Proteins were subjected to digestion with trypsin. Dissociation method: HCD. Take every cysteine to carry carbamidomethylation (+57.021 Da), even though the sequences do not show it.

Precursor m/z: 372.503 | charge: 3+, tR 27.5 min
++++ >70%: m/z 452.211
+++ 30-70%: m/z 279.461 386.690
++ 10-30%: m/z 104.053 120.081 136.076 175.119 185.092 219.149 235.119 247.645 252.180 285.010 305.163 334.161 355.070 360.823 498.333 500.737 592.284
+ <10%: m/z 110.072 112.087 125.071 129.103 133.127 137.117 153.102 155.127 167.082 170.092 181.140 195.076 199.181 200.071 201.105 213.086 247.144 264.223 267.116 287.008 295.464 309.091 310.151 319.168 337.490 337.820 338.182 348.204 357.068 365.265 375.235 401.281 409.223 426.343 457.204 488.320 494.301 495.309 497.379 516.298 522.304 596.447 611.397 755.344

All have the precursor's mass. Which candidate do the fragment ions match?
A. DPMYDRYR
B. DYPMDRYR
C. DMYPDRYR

(A)
The b and y ion matches total 7 for A, 5 for B and 5 for C.

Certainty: 99%
Explained peaks: imm. M 104.053, imm. R-NH3 112.087, imm. Y 136.076, y1+ 175.119, a2+ 185.092, b2-H2O+ 195.076, b2+ 213.086, y3++ 247.645, y7+++ 334.161, y2+ 338.182, y5++ 386.690, y6++ 452.211, y7++ 500.737, y4-NH3+ 592.284, y5-NH3+ 755.344